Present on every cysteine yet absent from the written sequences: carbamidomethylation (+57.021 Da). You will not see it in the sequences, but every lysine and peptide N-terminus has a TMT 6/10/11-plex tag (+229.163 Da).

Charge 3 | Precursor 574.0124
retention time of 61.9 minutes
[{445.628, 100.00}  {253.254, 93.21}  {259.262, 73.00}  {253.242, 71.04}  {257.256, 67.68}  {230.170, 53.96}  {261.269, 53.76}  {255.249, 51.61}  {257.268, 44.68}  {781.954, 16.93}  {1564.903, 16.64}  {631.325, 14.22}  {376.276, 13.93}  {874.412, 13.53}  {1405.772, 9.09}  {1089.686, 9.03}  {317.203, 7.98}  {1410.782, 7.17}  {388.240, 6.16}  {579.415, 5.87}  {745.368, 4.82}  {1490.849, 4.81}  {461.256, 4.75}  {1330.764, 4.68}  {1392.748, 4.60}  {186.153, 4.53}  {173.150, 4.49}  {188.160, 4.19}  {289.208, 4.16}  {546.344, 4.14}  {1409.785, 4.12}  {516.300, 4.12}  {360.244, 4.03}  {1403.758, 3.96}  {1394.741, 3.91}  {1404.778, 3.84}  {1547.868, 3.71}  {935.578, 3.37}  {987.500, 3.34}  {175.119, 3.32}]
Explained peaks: {"y1": 376.276, "b1": 317.203, "b2": 388.240, "b3": 516.300, "b4": 631.325, "b5": 745.368, "b6": 874.412, "b7": 987.500, "a1": 289.208, "a2": 360.244, "tag ion": 230.170}
Call: SAQDNEIKK
Match confidence: very likely
Next best: n/a
Modified residues: only the fixed ones; Chemical formula: C66[13C]12H133N16[15N]3O23; Mass error: +1.1 ppm; Intensity explained: 16%; Protein: DnaJ homolog subfamily A member 2 (MGAL_10B049415, A0A8B6CJG7); Residues: 15-23; Organism: Mytilus galloprovincialis; Measured neutral mass: 1719.015 Da; Stretches of unproven order: none

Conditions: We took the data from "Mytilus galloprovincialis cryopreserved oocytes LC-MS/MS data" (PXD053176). The specimen is from Mytilus galloprovincialis. The proteins were cleaved with trypsin. The spectra were recorded on LTQ Orbitrap Elite.